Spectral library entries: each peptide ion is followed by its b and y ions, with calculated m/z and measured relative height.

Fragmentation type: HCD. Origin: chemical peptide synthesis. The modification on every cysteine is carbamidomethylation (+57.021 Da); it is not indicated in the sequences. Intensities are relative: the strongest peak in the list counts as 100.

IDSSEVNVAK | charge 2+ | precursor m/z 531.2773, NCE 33
147.113 12 y1
218.150 19 y2
229.118 63 b2
316.150 7 b3
317.218 17 y3
373.706 2 y7(2+)
403.182 7 b4
431.261 33 y4
530.330 30 y5
659.372 26 y6
746.404 29 y7
833.436 100 y8
948.463 94 y9

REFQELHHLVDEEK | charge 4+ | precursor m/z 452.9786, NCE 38
147.113 85 y1
276.155 25 y2
286.151 100 b2
433.219 58 b3
435.222 16 y7(2+)
470.735 6 b7(2+)
503.751 12 y8(2+)
520.225 33 y4
539.265 15 b8(2+)
560.293 3 y9(2+)
561.278 25 b4
595.807 5 b9(2+)
619.293 20 y5
690.321 22 b5
732.377 21 y6
803.405 12 b6
869.436 20 y7
940.464 27 b7

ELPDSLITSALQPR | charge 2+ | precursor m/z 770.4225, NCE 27
243.134 7 b2
272.172 27 y2
400.230 14 y3
513.314 11 y4
542.246 4 b5
584.352 11 y5
649.359 100 y12(2+)
655.330 10 b6
671.383 25 y6
705.901 2 y13(2+)
768.414 6 b7
772.431 70 y7
869.461 2 b8
885.515 47 y8
998.599 10 y9
1027.531 3 b10
1085.631 10 y10
1140.615 2 b11
1200.658 6 y11
1268.673 1 b12
1297.711 18 y12

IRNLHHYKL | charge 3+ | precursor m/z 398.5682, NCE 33
132.102 19 y1
260.197 9 y2
270.192 7 b2
280.663 9 y4(2+)
317.693 5 b5(2+)
349.193 2 y5(2+)
384.235 28 b3
386.222 35 b6(2+)
423.260 5 y3
467.754 11 b7(2+)
497.319 24 b4
531.801 4 b8(2+)
540.807 16 y8(2+)
560.319 6 y4
634.378 100 b5
697.378 1 y5
771.437 14 b6